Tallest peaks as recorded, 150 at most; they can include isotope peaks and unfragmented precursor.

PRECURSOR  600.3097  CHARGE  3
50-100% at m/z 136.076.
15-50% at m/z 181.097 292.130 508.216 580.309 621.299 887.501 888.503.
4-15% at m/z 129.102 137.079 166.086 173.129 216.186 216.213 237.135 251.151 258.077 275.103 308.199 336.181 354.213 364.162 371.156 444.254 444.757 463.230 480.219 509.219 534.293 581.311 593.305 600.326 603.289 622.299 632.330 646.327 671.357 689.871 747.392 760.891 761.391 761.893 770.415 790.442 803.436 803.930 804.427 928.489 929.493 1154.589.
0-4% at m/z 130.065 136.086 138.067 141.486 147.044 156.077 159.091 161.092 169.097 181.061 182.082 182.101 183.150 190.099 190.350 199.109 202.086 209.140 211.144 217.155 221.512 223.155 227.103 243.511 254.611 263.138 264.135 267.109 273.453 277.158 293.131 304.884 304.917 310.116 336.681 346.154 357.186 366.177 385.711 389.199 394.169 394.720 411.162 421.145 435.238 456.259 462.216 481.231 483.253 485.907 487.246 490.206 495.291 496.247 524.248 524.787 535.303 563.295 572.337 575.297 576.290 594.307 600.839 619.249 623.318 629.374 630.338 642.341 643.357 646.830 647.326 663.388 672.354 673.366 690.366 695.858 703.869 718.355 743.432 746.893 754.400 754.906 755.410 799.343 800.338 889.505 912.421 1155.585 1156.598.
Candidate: YQPTGDHIPPIPEHVV - strong, 90%
Modified residues: none; Elemental formula: C83H123N21O24; Error: +1.3 ppm; Backbone bonds with an ion: 8 of 15; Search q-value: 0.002; Organism: Hermetia illucens; Neutral mass: 1797.907 Da; Order not fixed by the main ion series: Y1-Q2, P3-H7, P10-I11
What each peak is: y2 = 217.16, y3 = 354.21, y4 = 483.25, y5 = 580.31, y7 = 790.44, y8 = 887.50, y8++ = 444.25, y14++ = 754.40, b2 = 292.13, b7 = 799.34, b8 = 912.42, b2-NH3 = 275.10, a2 = 264.14, internal-IPP = 308.20, internal-GDH = 310.12, internal-PEH-H2O = 346.15, internal-PEH = 364.16, internal-DHI = 366.18, internal-PTGD = 371.16, internal-TGDH = 411.16, internal-DHIP = 463.23, internal-PTGDH = 508.22, internal-PPIPE = 534.29, internal-PTGDHI = 621.30, internal-PPIPEH = 671.36, internal-PIPEHV = 673.37, Y immonium = 136.08, Y immonium 13C = 137.08, b2 13C = 293.13, y8++ 13C = 444.76, internal-PTGDH 13C = 509.22, y5 13C = 581.31, internal-PTGDHI 13C = 622.30, y14++ 13C = 754.91, y14++ 13C2 = 755.41, y8 13C = 888.50, y8 13C2 = 889.51

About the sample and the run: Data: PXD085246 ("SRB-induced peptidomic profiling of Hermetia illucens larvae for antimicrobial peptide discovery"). Taxonomy: Hermetia illucens. The study looks for antimicrobial peptides that black soldier fly larvae make when challenged with the sulfate-reducing bacterium Desulfovibrio vulgaris. Fifth-instar larvae injected with D. vulgaris were compared with untreated control larvae by peptidomics, and upregulated peptides were screened as antimicrobial candidates. Proteolytic digestion was not part of the sample preparation. MS/MS on Q Exactive HF-X, fragmentation by HCD.